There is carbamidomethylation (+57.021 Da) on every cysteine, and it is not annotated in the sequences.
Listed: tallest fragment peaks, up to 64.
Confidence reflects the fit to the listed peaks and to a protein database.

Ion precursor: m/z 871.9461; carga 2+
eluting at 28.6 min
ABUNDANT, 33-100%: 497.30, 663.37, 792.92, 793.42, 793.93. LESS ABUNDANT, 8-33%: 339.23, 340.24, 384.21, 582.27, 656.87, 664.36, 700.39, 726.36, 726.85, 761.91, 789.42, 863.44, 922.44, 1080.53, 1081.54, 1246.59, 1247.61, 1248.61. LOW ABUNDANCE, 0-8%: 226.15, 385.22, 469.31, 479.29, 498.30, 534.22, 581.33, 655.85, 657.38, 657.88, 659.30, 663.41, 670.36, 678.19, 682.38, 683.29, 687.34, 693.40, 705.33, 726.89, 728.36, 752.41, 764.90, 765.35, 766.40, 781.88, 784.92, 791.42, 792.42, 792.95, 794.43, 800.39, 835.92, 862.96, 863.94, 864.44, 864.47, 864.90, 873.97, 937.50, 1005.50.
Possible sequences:
  ASPQLPVQMQPAGKSGF (very strong)
Molecular formula: C77H123N21O23S
Calculated mass: 1741.8821 Da
Precursor error: -2.6 ppm
Cleavages seen: 9 of 16
Observed mass: 1741.878 Da
Order not fixed by the main ion series: A1-S2, P3-Q4, P6-V7, P11-A12, G13-G16
Marked peaks:
ion	m/z
y15(2+)	792.92
b5	497.30
y7	663.37
y12	1246.59
b4	384.21
b10	1080.53
b12	1248.61
y12 isotope	1247.61
b16(2+)	789.42
y9	922.44
a5	469.31
b5 isotope	498.30
y8	791.42
precursor-H2O(2+)	862.96
b5-H2O	479.29
b4 isotope	385.22
b7	693.40

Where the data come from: Sampled organism(s): Homo sapiens. Experimental condition: material: neural retina; clinical group: healthy (no visual impairment). The proteins were cleaved with chymotrypsin. Analysis was carried out on timsTOF Pro 2. Low-resolution MS/MS; allow 0.5 m/z on fragment masses.